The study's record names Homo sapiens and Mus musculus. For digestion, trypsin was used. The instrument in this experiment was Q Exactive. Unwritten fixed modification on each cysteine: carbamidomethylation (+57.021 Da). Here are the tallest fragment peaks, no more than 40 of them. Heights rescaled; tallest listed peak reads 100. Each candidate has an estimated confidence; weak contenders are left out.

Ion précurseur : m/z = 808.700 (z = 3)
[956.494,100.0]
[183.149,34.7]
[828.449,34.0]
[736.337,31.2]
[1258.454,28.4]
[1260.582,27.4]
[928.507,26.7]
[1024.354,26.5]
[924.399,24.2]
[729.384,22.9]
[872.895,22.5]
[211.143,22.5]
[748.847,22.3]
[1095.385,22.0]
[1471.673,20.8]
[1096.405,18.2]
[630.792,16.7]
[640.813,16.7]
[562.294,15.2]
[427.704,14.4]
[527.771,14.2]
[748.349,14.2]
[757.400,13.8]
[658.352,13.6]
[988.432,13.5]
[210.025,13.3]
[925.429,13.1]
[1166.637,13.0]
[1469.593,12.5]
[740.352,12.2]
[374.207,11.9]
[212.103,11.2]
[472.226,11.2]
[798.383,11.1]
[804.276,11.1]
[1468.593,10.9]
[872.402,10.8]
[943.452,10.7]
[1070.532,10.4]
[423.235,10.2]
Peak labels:
| m/z | ion |
|---|---|
| 804.276 | y6 |
| 1024.354 | y8 +GY |
| 1095.385 | y9 +A |
| 1258.454 | y10 +Y |
| 1468.593 | y12 +PL |
| 757.400 | b7 |
| 828.449 | b8 +A |
| 956.494 | b9 +Q |
| 1166.637 | b11 +PL |
| 729.384 | b14++ +YAG |
| 928.507 | a9 |
| 374.207 | internal-PLY |
| 1469.593 | y12 iso1 |
Candidates, best first:
#1 MVERGIAAQPLYAGYCNHENM - 90%
Chemical formula: C103H158N30O32S3
Calculated monoisotopic mass: 2423.0821 Da
Cleavages seen: 8 of 20
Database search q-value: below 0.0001
Species: Homo sapiens
Precursor neutral mass: 2423.078 Da
Stretches of unproven order: M1-A7, P10-L11, C16-M21